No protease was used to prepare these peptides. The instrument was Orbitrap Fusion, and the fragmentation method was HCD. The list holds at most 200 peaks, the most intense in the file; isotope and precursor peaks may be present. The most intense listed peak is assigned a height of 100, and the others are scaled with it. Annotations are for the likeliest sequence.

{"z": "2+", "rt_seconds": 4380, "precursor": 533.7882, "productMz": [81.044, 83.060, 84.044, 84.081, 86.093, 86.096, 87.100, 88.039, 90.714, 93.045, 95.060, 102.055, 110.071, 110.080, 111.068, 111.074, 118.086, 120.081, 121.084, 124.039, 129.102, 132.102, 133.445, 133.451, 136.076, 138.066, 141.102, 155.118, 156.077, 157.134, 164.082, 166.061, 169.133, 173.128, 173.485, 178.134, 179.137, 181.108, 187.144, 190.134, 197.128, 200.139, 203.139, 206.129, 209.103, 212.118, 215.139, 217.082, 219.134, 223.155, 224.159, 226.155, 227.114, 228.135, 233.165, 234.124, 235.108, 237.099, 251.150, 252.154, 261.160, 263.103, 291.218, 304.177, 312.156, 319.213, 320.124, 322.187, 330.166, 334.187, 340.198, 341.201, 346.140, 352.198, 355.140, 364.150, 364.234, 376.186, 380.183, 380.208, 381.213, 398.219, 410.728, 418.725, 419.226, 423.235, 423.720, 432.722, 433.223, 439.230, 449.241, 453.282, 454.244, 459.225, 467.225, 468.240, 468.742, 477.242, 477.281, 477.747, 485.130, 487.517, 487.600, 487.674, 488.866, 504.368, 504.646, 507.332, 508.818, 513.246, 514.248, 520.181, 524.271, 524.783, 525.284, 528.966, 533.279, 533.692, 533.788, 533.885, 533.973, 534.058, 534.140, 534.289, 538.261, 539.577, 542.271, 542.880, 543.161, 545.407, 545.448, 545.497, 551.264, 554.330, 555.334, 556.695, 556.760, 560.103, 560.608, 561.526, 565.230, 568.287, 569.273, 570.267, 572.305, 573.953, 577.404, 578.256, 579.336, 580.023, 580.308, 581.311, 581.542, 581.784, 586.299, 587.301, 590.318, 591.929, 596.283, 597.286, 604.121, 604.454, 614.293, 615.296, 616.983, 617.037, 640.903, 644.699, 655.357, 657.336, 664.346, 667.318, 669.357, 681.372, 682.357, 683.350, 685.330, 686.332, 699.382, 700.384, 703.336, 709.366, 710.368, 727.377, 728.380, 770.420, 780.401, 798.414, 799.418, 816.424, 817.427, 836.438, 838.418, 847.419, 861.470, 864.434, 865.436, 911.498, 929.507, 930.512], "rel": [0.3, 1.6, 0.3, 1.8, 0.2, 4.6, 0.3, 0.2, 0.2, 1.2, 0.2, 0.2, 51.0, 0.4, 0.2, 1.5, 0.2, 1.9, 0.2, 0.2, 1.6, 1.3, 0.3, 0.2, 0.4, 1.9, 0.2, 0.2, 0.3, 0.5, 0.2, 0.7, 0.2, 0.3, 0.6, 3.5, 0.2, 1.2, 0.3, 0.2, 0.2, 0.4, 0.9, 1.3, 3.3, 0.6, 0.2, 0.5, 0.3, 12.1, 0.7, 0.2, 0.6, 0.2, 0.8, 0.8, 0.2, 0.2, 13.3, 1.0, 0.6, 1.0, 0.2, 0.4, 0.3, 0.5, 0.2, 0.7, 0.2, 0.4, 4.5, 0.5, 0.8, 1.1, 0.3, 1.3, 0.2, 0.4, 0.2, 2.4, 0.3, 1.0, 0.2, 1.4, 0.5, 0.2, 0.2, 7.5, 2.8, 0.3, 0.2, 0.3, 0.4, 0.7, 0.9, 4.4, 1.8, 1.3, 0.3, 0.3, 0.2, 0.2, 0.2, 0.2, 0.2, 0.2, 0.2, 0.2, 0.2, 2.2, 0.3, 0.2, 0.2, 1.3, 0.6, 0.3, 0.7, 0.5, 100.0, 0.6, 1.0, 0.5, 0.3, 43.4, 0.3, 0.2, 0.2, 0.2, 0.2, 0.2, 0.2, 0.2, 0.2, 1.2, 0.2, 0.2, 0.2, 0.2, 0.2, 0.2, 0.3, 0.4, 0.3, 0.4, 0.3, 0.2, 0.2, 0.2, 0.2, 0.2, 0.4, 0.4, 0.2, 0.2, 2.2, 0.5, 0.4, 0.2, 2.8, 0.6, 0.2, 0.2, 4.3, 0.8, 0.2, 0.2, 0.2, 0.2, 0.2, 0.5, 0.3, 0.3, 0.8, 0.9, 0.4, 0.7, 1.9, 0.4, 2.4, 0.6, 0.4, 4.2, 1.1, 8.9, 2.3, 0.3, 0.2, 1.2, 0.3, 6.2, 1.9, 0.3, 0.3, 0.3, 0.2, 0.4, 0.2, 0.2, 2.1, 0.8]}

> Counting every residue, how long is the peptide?
Peptide length = 9 residues.

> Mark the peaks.
132.102 y1
203.139 y2
340.198 y3
453.282 y4
554.330 y5
669.357 y6
816.424 y7
929.507 y8
251.150 b2
398.219 b3
513.246 b4
614.293 b5
727.377 b6
864.434 b7
432.722 b7^2
468.240 b8^2
322.187 y3-H2O
798.414 y7-H2O
911.498 y8-H2O
380.208 b3-H2O
596.283 b5-H2O
709.366 b6-H2O
423.720 b7-H2O^2
223.155 a2
586.299 a5
699.382 a6
836.438 a7
524.783 precursor-H2O^2
533.788 precursor^2
181.108 int(HA-CO)
187.144 int(TL-CO)
197.128 int(TL-H2O)
209.103 int(HA)
215.139 int(TL)
217.082 int(DT)
233.165 int(LF-CO)
235.108 int(FD-CO)
261.160 int(LF)
263.103 int(FD)
312.156 int(DTL-H2O)
330.166 int(DTL)
334.187 int(TLH-H2O)
346.140 int(FDT-H2O)
352.198 int(TLH)
364.150 int(FDT)
376.186 int(LFD)
423.235 int(TLHA)
467.225 int(DTLH)
86.096 imm. L/I
88.039 imm. D
110.071 imm. H
120.081 imm. F
87.100 imm. L/I isotope
111.074 imm. H isotope
121.084 imm. F isotope
224.159 a2 isotope
252.154 b2 isotope
341.201 y3 isotope
381.213 b3-H2O isotope
433.223 b7^2 isotope
468.742 b8^2 isotope
514.248 b4 isotope
525.284 precursor-H2O^2 isotope
555.334 y5 isotope
587.301 a5 isotope
597.286 b5-H2O isotope
615.296 b5 isotope
700.384 a6 isotope
710.368 b6-H2O isotope
728.380 b6 isotope
799.418 y7-H2O isotope
817.427 y7 isotope
865.436 b7 isotope
930.512 y8 isotope

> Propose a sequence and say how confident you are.
HLFDTLHAL
Confidence: 0.99